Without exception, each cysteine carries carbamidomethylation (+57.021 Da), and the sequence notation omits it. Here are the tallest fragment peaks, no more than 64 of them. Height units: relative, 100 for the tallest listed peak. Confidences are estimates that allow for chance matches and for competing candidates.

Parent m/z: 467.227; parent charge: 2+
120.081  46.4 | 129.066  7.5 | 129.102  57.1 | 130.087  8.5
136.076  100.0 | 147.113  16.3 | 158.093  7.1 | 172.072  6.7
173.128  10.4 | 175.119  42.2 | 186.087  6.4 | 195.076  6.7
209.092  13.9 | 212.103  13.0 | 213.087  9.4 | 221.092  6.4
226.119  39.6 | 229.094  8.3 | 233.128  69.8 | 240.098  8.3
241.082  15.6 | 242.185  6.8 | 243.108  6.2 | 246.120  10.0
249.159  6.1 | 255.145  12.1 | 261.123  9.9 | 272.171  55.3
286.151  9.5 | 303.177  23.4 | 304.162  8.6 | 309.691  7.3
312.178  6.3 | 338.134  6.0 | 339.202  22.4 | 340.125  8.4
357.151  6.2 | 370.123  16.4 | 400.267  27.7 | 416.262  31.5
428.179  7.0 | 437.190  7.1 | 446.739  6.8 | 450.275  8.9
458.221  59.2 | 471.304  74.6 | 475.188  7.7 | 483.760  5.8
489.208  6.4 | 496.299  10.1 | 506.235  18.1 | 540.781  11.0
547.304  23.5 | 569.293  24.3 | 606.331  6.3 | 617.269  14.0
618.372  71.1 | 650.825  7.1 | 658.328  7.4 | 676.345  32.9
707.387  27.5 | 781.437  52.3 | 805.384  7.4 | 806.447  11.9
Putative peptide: QELDCLR
Assignment confidence: likely
Neutral mass: 932.439 Da
Fragment assignments: y1-17 at 158.09, y1 at 175.12, b2-18 at 240.10, b2-17 at 241.08, precursor-18^2+ at 458.22, y5-18 at 658.33, y5 at 676.35, y6 at 805.38

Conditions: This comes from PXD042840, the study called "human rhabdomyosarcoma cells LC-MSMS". The biological source of the sample is Homo sapiens. Recorded for this sample: strain: RD cell line; EV-A71 strain H; material: cells; medium: DMEM with 2% FBS; treatment: EV-A71 infection + Pien Tze Huang; dose: 20 µg/mL Pien Tze Huang; MOI 0.01; time: 24 h. The protease used was trypsin. Instrument = Q Exactive HF; fragmentation = HCD.